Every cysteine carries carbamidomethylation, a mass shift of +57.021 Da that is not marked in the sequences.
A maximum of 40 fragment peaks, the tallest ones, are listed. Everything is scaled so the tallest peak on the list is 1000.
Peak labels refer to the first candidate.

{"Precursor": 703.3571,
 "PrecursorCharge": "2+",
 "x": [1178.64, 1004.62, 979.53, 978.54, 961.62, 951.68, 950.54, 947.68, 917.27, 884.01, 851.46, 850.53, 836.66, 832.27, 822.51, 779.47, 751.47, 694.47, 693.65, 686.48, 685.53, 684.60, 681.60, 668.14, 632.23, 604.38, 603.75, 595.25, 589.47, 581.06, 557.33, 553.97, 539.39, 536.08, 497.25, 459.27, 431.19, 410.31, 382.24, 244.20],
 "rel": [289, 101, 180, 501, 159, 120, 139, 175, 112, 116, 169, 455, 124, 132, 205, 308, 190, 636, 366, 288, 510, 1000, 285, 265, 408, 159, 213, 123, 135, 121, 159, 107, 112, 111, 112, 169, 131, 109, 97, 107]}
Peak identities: {"632.23": "y5", "779.47": "y6 +F", "850.53": "y7 +A", "978.54": "y8 +Q", "1178.64": "y10 +SI", "1004.62": "b9", "410.31": "b4-H2O", "539.39": "b5-NH3", "694.47": "prec-H2O 2+", "851.46": "y7 M+1", "979.53": "y8 M+1"}
Proposed peptide: LNSIQAFS(+27.99)DINR (85%) or another sequence or form (15%)
Calculated monoisotopic mass: 1404.6997 Da
Bonds covered: 6 of 11

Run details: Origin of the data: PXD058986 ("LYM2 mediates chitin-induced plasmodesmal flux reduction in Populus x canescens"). The material is from Populus tremula x Populus alba. The study asks whether poplar LYM2 paralogs and PcLYM2-2 splice variants are made as proteins and bind chitin. Leaf protein extracts of soil-grown grey poplar were enriched on chitin magnetic beads, and the pull-downs were separated by SDS-PAGE, digested in-gel and analysed by LC-MS/MS; there is no control group. Sample conditions: strain: INRA 717-1B4; material: leaf; extract: chitin bead affinity pull-down, SDS-PAGE gel slice in-gel tryptic digest. Proteolytic enzyme: trypsin. Source instrument: LTQ Orbitrap Velos. Expect fragment mass errors of up to 0.5 m/z.